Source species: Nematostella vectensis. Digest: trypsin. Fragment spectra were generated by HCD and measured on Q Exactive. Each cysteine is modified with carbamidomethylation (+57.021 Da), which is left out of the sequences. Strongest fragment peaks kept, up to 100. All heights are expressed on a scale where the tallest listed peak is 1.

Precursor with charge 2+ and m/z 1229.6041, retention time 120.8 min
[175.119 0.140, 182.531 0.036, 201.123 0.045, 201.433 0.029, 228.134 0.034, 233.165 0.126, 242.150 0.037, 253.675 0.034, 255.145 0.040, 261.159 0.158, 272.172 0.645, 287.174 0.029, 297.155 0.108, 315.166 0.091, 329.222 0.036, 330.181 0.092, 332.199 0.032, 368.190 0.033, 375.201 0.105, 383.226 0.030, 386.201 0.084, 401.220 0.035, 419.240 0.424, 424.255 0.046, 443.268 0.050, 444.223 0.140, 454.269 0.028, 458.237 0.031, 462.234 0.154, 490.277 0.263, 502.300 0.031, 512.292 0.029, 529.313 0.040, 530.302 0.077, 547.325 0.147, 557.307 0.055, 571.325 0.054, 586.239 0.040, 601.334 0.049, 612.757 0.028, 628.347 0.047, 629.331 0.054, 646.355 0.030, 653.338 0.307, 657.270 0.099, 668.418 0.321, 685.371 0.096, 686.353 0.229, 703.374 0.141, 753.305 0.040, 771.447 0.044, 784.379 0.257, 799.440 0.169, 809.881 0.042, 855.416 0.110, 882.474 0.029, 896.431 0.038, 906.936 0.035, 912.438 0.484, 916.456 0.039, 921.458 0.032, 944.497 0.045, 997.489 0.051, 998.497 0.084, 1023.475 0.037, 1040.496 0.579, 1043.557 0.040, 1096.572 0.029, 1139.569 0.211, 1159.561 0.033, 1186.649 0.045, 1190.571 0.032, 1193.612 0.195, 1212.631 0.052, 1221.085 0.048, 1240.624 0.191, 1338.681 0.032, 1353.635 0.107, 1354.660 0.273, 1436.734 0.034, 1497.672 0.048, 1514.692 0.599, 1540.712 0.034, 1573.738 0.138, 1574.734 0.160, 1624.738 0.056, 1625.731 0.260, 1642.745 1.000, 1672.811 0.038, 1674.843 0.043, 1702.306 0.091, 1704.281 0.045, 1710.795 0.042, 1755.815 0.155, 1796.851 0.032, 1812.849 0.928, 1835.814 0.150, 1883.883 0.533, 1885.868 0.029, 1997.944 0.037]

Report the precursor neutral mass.
Neutral mass: 2457.194 Da; formula: (m/z − 1.00728) × 2.

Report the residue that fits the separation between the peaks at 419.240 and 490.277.
The peaks are 71.037 apart, matching alanine (A) with residue mass 71.037.

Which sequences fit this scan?
FLNSLAGIQCNTVQGAMYAFPR (prob. 99%)

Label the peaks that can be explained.
1642.745 (y14+), 1812.849 (y16+), 272.172 (y2+), 1514.692 (y13+), 1040.496 (y9+), 1883.883 (y17+), 912.438 (y8+), 419.240 (y3+), 653.338 (y5+), 1354.660 (y12+), 490.277 (y4+), 1625.731 (y14-NH3+), 784.379 (y6+), 686.353 (b7-NH3+), 1139.569 (y10+), 1240.624 (y11+), 799.440 (b8-NH3+), 261.159 (b2+), 1755.815 (y15+), 462.234 (b4+), 703.374 (b7+), 444.223 (b4-H2O+), 175.119 (y1+), 233.165 (a2+), 855.416 (y7+), 297.155 (internal-LNS-H2O), 375.201 (b3+), 685.371 (b7-H2O+), 315.166 (internal-LNS), 386.201 (internal-NSLA), 1624.738 (y14-H2O+), 557.307 (b5-H2O+), 629.331 (b6-NH3+), 1497.672 (y13-NH3+), 1221.085 (parent-NH3++), 628.347 (b6-H2O+), 201.123 (internal-SL), 255.145 (y2-NH3+), 1023.475 (y9-NH3+), 242.150 (internal-IQ), 906.936 (y16++), 228.134 (internal-LN), 646.355 (b6+)

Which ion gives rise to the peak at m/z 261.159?
m/z 261.159 represents b2+, namely the first 2 residues (FL), charge 1+.

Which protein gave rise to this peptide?
alanine transaminase (NEMVEDRAFT_v1g235651, A7SLG7), residues 390 to 411.